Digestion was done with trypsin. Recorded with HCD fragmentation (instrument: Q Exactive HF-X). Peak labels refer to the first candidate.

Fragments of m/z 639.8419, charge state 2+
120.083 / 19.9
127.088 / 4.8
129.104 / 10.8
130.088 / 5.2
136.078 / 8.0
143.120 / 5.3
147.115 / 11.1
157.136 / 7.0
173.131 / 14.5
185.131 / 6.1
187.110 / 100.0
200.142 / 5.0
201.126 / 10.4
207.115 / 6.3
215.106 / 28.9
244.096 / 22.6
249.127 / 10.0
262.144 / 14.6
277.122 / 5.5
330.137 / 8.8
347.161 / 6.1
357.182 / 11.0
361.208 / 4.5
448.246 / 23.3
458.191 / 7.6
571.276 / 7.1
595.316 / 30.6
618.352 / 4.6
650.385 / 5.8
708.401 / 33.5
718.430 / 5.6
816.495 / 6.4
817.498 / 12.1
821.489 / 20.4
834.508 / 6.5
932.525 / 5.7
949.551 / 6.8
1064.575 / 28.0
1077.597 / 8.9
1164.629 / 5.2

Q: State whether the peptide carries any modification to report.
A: No reportable modification.

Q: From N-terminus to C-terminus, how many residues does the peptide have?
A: Its length is 11 residues.

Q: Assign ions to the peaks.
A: 147.115 y1 +K, 262.144 y2 +D, 361.208 y3 +V, 448.246 y4 +S, 595.316 y5 +F, 708.401 y6 +L, 821.489 y7 +L, 949.551 y8 +Q, 1064.575 y9 +D, 215.106 b2 +DV, 330.137 b3 +D, 458.191 b4 +Q, 571.276 b5 +L, 129.104 y1-H2O, 130.088 y1-NH3, 932.525 y8-NH3, 187.110 a2, 244.096 DQ internal, 357.182 DQL internal, 120.083 immonium F

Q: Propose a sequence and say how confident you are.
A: DVDQLLFSVDK, probability 0.99